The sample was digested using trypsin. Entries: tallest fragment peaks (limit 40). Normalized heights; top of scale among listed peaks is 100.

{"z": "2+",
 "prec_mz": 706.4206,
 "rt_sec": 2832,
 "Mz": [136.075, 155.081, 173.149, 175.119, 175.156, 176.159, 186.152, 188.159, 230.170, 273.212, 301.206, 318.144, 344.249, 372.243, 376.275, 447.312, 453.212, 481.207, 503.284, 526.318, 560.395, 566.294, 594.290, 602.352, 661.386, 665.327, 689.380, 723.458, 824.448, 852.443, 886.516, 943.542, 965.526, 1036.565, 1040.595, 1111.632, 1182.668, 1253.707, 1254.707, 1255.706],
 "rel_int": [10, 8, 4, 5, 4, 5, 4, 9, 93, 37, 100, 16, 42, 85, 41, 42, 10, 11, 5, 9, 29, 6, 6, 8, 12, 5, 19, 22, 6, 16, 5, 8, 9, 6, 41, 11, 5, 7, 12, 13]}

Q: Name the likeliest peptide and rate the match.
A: [+229.1629]-AAPGYYLAK[+229.1629] 99%

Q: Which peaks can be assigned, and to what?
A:
imm Y: 136.075
int. PG: 155.081
whole tag: 230.170
a_1: 273.212
b_1: 301.206
int. PGY: 318.144
a_2: 344.249
b_2: 372.243
y_1: 376.275
y_2: 447.312
int. PGYY: 481.207
b_4: 526.318
y_3: 560.395
int. PGYYL: 594.290
a_5: 661.386
int. PGYYLA: 665.327
b_5: 689.380
y_4: 723.458
a_6: 824.448
b_6: 852.443
y_5: 886.516
y_6: 943.542
b_7: 965.526
b_8: 1036.565
y_7: 1040.595
y_8: 1111.632

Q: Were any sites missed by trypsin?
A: No.

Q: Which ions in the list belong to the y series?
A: y1, y2, y3, y4, y5, y6, y7 and y8.

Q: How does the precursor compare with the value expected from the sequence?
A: Calculated m/z: 706.4211; error: -0.7 ppm.